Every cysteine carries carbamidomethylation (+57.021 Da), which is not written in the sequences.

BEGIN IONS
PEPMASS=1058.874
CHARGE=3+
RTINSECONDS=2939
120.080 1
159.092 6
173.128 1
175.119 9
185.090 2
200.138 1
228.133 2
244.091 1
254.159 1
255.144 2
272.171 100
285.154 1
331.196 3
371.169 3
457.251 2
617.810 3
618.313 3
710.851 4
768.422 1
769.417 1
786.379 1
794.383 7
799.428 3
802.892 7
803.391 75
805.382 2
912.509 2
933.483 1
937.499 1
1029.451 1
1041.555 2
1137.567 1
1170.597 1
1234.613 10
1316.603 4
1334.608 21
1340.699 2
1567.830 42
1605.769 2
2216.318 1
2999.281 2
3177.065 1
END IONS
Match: [Acetyl]-DEKILHIKHWLDSPWPGFFTLDGQPR
Certainty: 0.90
Modifications: acetylation on the N-terminus | Calculated monoisotopic mass: 3173.6087 Da | Share of listed intensity explained: 48% | Bonds covered: 8 of 25 | Neutral mass: 3173.600 Da | Order taken from the database: D1-D12, S13-P14, G17-F18, F19-D22, G23-Q24
Annotation: 120.080 = imm. F | 159.092 = imm. W | 175.119 = y(1) | 185.090 = internal SP | 254.159 = y(2)-H2O | 255.144 = y(2)-NH3 | 272.171 = y(2) | 371.169 = internal SPW | 457.251 = y(4) | 617.810 = y(11)^2+ | 618.313 = y(11)^2+ isotope | 710.851 = y(12)^2+ | 794.383 = y(14)-NH3^2+ | 802.892 = y(14)^2+ | 933.483 = y(8) | 1137.567 = y(10) | 1234.613 = y(11)

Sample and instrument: Organism: Homo sapiens. Digestion of the proteins employed trypsin. The data were collected using HCD fragmentation.